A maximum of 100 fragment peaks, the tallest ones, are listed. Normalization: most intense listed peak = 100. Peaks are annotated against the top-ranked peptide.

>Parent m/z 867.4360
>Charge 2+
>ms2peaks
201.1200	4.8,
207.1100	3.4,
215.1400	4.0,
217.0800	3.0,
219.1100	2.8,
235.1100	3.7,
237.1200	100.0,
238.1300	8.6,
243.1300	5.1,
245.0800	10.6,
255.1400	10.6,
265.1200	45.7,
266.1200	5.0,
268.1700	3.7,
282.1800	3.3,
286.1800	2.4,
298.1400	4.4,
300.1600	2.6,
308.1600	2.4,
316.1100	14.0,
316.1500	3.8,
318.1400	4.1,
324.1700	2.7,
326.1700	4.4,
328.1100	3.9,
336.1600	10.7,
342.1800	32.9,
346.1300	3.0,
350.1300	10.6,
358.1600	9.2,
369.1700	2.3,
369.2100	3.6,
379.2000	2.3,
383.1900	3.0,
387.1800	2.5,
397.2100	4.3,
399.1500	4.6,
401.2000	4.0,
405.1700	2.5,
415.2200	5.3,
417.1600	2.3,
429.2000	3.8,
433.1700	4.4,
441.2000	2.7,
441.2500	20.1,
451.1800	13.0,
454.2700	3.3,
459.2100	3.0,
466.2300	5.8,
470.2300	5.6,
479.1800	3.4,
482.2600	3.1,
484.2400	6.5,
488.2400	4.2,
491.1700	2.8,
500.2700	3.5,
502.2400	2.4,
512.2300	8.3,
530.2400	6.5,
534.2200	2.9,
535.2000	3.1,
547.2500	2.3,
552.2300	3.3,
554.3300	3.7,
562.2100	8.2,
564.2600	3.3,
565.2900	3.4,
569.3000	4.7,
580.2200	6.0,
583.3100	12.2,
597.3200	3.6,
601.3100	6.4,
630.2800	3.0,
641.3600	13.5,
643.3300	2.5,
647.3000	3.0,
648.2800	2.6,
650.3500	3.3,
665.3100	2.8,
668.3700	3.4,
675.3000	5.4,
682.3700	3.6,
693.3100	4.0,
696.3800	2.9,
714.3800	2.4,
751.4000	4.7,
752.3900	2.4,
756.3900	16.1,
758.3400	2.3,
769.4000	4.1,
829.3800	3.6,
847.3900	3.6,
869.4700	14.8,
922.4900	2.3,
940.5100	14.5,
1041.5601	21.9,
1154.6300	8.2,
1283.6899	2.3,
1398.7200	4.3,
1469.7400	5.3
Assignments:
215.1400 → internal-LT
235.1100 → internal-YA
237.1200 → a2
265.1200 → b2
298.1400 → internal-IDS-H2O
308.1600 → a3
316.1500 → internal-IDS
318.1400 → b3-H2O
324.1700 → y3-H2O
336.1600 → b3
342.1800 → y3
358.1600 → internal-DEL
415.2200 → internal-ELTA
429.2000 → internal-ADEL
433.1700 → b4-H2O
441.2500 → y4
451.1800 → b4
459.2100 → internal-DELT
479.1800 → internal-YADE
552.2300 → a5
554.3300 → y5
562.2100 → b5-H2O
580.2200 → b5
641.3600 → y6
675.3000 → b6-H2O
693.3100 → b6
756.3900 → y7
847.3900 → b8-H2O
869.4700 → y8
922.4900 → y9-H2O
940.5100 → y9
1041.5601 → y10
1154.6300 → y11
1283.6899 → y12
1398.7200 → y13
1469.7400 → y14
Sequence: TYADELTAIDSIVSVH - 99%
Molecular formula: C76H120N18O28 | Monoisotopic mass: 1732.8519 Da | Intensity explained: 60% | Backbone bonds with an ion: 12 of 15 | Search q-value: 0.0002 | Specificity: one end was not made by the enzyme

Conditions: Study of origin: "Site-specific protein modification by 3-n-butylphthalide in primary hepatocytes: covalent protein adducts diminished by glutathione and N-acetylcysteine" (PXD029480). Derived from Rattus norvegicus. Proteins were digested with trypsin. For these measurements the instrument was Q Exactive HF-X.